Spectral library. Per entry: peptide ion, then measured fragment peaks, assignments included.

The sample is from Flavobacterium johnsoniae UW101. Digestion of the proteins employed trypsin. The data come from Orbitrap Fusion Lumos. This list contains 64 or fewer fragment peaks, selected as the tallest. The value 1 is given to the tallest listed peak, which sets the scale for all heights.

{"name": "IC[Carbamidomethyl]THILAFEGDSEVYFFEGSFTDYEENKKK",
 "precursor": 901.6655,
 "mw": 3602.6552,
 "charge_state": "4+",
 "mzs": [159.091,195.086,199.070,217.081,226.118,235.143,242.077,249.122,263.138,267.148,274.119,275.205,277.116,283.142,284.086,295.141,302.097,310.174,311.138,316.149,334.138,352.196,371.118,403.160,449.165,484.231,512.226,517.342,597.314,625.309,646.385,651.318,696.346,723.345,738.393,775.429,778.856,781.432,787.864,788.368,809.430,837.349,837.853,861.399,918.880,934.932,935.436,938.487,956.497,1016.464,1053.514,1067.001,1085.536,1154.558,1257.593,1299.573,1301.623,1388.658,1428.652,1445.675,1474.659,1574.720,1721.794,1870.854],
 "intensities": [0.18,0.20,0.20,0.27,0.16,0.27,0.16,0.30,0.22,0.50,0.18,0.16,0.46,0.63,0.16,0.20,0.15,0.16,0.49,0.19,0.14,0.17,0.20,0.15,0.19,0.18,0.67,0.21,0.21,0.94,0.22,0.16,0.26,0.27,0.66,0.16,0.16,0.15,0.22,0.31,1.00,0.22,0.31,0.30,0.21,0.30,0.38,0.58,0.49,0.36,0.41,0.16,0.38,0.58,0.22,0.15,0.31,0.23,0.21,0.76,0.15,0.37,0.17,0.16],
 "ion": ["","","internal SE-H2O","internal SE","","internal VY-CO","","internal FT","internal VY","internal FF-CO","b2","y2","internal FE","internal YF-CO","internal EGD-H2O","internal FF","internal EGD","","internal YF","internal SEV","internal FEG","internal THI","","","internal FEGD","a4","b4","y4","a5","b5","y5","y10(2+)","","y12(2+)","b6","y6","y13-H2O(2+)","a7","y13(2+)","y13(2+)+i","b7","","","y14(2+)","","y15(2+)","y15(2+)+i","y7","b8","y16(2+)","y8","","b9","y9","b11","","y10","y11","y12-NH3","y12","","y13","y14",""]}
Estimated confidence: firm, 99%

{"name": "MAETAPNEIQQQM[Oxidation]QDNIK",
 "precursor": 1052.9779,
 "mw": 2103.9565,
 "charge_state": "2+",
 "mzs": [173.091,175.089,201.085,203.084,212.102,213.086,229.099,244.092,284.123,286.121,302.133,304.131,332.126,341.144,355.160,357.157,358.139,373.170,374.238,375.168,409.207,412.182,415.162,426.232,433.174,441.177,454.228,459.190,486.200,489.265,515.189,582.285,600.297,617.322,700.359,710.343,764.358,801.380,810.401,811.390,828.415,838.398,875.388,892.414,922.425,939.445,956.474,985.417,1002.455,1003.445,1020.471,1049.495,1066.522,1067.505,1084.531,1114.486,1131.503,1148.527,1197.614,1261.606,1326.648,1520.721,1537.748,1601.743],
 "intensities": [0.12,0.38,0.16,0.53,0.51,0.25,0.15,0.12,0.62,0.18,0.26,0.10,0.35,1.00,0.27,0.15,0.11,0.14,0.28,0.10,0.11,0.18,0.29,0.10,0.13,0.22,0.43,0.11,0.19,0.19,0.11,0.16,0.11,0.18,0.27,0.19,0.26,0.10,0.12,0.24,0.20,0.14,0.15,0.23,0.11,0.33,0.22,0.10,0.09,0.16,0.18,0.12,0.09,0.39,0.33,0.11,0.26,0.39,0.23,0.20,0.09,0.15,0.70,0.37],
 "ion": ["","a2","","b2","","","","","internal AET-H2O","","internal AET","a3","b3","internal PNE","","","","internal AETA","y3","","","internal APNE","b4-H2O","","b4","","internal PNEI","","b5-H2O","y4","","internal PNEIQ","y5-NH3","y5","y6-CH4SO","internal PNEIQQ","y6","y13(2+)","","","y7-CH4SO","","y7-NH3","y7","","","y8-CH4SO","","y8-H2O","y8-NH3","y8","","","","y9-CH4SO","","y9-NH3","y9","y10-CH4SO","y10","","","y13-CH4SO","y13"]}
Estimated confidence: firm, 99%